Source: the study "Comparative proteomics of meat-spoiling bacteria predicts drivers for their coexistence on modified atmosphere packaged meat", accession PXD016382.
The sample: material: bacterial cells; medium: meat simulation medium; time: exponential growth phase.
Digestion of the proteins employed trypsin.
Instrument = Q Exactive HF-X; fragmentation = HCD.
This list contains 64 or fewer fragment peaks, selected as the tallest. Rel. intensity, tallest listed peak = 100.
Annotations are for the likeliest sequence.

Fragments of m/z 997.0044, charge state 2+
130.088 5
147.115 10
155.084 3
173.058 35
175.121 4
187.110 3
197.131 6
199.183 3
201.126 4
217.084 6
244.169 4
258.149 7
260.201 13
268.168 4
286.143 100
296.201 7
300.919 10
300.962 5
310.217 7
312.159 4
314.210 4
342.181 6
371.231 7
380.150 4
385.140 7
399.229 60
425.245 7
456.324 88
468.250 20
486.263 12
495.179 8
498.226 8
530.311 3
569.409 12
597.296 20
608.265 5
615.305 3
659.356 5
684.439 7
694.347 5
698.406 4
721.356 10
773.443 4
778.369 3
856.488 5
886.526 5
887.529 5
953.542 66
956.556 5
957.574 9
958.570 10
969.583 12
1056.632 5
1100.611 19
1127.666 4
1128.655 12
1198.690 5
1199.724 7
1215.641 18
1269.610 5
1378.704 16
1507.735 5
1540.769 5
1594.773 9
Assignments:
y1-NH3	130.088
y1	147.115
int PG	155.084
b1	173.058
int PV	197.131
int LS	201.126
int SE	217.084
a2	258.149
y2	260.201
b2	286.143
int LLS-H2O	296.201
int IPV	310.217
int LLS	314.210
a3	371.231
int SEY	380.150
int PGDD	385.140
b3	399.229
int DIPV	425.245
y4	456.324
b4-H2O	468.250
b4	486.263
int SEYD	495.179
int PGDDI	498.226
y5	569.409
b5-H2O	597.296
b5	615.305
y6	684.439
b6	778.369
y8	856.488
y9	953.542
y10	1100.611
y11	1215.641
y12	1378.704
y14	1594.773
Potential peptides:
1. [Carbamyl]-ELLSEYDFPGDDIPVLK	fairly confident, 90%
Modified residues: carbamylation on the N-terminus | Chemical formula: C91H137N19O31 | Precursor error: +10.8 ppm | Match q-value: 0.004 | Precursor neutral mass: 1991.994 Da | Stretches of unproven order: G10-D11, P14-V15